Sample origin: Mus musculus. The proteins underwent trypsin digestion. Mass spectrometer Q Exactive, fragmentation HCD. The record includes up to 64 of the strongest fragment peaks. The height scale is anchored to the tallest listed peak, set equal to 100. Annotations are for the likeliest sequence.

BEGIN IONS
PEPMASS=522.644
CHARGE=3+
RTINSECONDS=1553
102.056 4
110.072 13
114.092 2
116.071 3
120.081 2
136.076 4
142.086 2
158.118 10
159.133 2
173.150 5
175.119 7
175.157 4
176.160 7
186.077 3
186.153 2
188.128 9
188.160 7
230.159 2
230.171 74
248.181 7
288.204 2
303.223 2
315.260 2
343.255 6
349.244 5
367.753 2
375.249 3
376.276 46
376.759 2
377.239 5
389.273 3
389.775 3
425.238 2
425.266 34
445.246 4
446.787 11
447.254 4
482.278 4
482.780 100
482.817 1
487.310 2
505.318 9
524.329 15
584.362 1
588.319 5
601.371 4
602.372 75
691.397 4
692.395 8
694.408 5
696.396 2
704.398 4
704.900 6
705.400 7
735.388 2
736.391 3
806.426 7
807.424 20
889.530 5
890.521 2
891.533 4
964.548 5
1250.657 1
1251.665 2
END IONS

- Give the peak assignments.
  376.276 [y1], 505.318 [y2], 602.372 [y3], 377.239 [b1], 367.753 [b2^2], 425.266 [b3^2], 964.548 [b4], 482.780 [b4^2], 487.310 [y2-H2O], 584.362 [y3-H2O], 349.244 [a1], 588.319 [int(K[+229.1629]DD)], 102.056 [E immonium], 120.081 [F immonium], 230.171 [whole tag]

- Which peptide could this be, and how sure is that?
  [+229.1629]-FK[+229.1629]DDPEK[+229.1629] - 0.99

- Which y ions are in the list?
  y1, y2 and y3.

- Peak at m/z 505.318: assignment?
  m/z: 505.318 | Ion: y2 | Description: the last 2 residues (EK), charge 1+

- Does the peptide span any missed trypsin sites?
  1 (after K2).

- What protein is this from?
  E3 ubiquitin-protein ligase Praja-1 (Pja1, O55176), residues 108 to 114; it is shared, with other genes numbering 1.